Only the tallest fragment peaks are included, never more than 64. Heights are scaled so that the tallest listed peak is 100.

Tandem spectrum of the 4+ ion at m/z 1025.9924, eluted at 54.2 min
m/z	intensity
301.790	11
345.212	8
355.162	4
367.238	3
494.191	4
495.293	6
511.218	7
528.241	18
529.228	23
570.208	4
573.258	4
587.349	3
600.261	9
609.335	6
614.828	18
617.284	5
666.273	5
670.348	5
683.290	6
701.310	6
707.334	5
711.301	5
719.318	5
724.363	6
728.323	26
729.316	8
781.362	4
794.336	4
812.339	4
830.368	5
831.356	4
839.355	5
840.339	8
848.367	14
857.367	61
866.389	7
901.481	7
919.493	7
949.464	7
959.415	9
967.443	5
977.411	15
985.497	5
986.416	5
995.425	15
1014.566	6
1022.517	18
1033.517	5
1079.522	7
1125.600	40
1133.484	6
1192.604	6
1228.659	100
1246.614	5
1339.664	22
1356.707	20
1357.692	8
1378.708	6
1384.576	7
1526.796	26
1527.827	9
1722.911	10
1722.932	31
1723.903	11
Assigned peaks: 345.212 y3, 587.349 y5, 1228.659 y12, 614.828 y12^2+, 1356.707 y13, 1722.932 y17, 719.318 b8, 866.389 b9, 995.425 b10, 670.348 y13-NH3^2+, 701.310 b8-H2O, 977.411 b10-H2O, 355.162 internal-QEP, 495.293 internal-PVGIQ, 528.241 internal-PSTQN, 600.261 internal-PSSEQA
Best hit: GGESSTSLFEPSSEQAQEPSTQNPVGIQPGSSAEINKTPK (0.90)
Mods: none | Calculated monoisotopic mass: 4099.9458 Da | Precursor mass error: -1.3 ppm | Source protein: Calpain catalytic domain-containing protein (SMACR_03222, A0A8S9A740) | Location: 840-879 | Taxon: Sordaria macrospora | Residues whose order the peaks leave open: G1-L8, P11-N23, P24-I27, P29-I35, N36-K37, T38-K40

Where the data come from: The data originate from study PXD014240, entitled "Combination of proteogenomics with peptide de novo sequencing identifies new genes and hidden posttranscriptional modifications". The sample was prepared from Sordaria macrospora. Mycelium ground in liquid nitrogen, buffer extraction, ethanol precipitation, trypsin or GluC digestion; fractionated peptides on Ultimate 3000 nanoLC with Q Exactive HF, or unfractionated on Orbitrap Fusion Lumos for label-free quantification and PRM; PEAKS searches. Enzymatic digestion was performed using trypsin.